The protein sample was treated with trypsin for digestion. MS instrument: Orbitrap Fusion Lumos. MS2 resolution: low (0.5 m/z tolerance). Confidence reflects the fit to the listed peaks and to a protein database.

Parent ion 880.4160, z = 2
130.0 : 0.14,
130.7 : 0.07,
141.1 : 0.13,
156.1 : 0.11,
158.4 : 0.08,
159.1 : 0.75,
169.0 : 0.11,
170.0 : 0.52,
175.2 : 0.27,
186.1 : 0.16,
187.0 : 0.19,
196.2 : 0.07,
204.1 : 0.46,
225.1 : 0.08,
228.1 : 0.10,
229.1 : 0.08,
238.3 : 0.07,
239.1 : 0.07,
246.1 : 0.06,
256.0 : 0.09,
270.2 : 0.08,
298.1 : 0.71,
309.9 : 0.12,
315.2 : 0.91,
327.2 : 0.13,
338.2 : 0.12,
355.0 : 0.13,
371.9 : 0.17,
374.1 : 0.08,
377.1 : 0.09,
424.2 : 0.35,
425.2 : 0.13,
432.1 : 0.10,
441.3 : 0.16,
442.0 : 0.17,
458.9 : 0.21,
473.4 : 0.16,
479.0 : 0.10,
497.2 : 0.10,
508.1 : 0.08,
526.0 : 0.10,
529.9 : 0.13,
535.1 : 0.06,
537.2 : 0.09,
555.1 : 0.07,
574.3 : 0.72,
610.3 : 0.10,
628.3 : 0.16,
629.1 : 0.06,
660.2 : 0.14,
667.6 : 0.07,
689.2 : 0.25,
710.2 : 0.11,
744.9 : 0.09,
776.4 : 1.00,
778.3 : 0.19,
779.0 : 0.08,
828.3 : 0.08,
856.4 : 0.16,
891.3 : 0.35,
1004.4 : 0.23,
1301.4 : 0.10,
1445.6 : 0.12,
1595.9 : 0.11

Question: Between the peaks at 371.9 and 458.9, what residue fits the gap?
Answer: A residue mass of 87.0, that of serine (S), matches the observed gap of 87.0.

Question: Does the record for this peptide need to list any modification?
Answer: No, none.

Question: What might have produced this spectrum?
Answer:
  WQGSPAELDSDTQVAR | confident

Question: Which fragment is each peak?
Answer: 175.2 (y(1) +R); 246.1 (y(2) +A); 473.4 (y(4) +QV); 574.3 (y(5) +T); 689.2 (y(6) +D); 776.4 (y(7) +S); 891.3 (y(8) +D); 1004.4 (y(9) +L); 1301.4 (y(12) +PAE); 1445.6 (y(14) +GS); 315.2 (b(2) +WQ); 371.9 (b(3) +G); 458.9 (b(4) +S); 228.1 (y(2)-H2O); 327.2 (y(3)-H2O); 298.1 (b(2)-NH3); 355.0 (b(3)-NH3); 441.3 (b(4)-H2O); 442.0 (b(4)-NH3); 610.3 (b(6)-NH3)

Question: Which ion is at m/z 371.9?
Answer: You are looking at b(3) at m/z 371.9, which corresponds to the first 3 residues (WQG), charge 1+.

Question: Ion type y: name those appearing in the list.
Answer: y1, y2, y4, y5, y6, y7, y8, y9, y12 and y14.